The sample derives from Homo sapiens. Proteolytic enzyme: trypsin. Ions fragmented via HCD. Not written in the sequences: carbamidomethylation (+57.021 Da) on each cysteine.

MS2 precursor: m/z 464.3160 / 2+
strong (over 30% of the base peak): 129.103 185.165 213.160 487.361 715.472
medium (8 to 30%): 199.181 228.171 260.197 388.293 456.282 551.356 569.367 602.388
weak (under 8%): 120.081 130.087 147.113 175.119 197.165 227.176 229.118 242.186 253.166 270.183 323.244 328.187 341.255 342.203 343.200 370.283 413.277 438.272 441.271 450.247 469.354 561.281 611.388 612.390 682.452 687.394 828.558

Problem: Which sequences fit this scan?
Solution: VLLDVKLK (confidence 0.99)

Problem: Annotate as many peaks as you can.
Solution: 129.103 is y1-H2O; 130.087 is y1-NH3; 147.113 is y1; 185.165 is a2; 199.181 is internal LL-CO; 213.160 is b2; 227.176 is internal LL; 228.171 is internal VK; 229.118 is internal LD; 242.186 is y2-H2O; 260.197 is y2; 328.187 is internal LDV; 341.255 is internal VKL; 342.203 is internal LLD; 343.200 is internal DVK; 370.283 is y3-H2O; 388.293 is y3; 413.277 is a4; 441.271 is b4; 456.282 is internal LDVK; 469.354 is y4-H2O; 487.361 is y4; 602.388 is y5; 715.472 is y6; 828.558 is y7

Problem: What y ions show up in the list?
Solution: y1, y2, y3, y4, y5, y6 and y7.

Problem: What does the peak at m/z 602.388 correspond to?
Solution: The peak at m/z 602.388 belongs to y5, i.e. the last 5 residues (DVKLK), charge 1+.

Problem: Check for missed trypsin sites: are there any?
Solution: n = 1; after K6.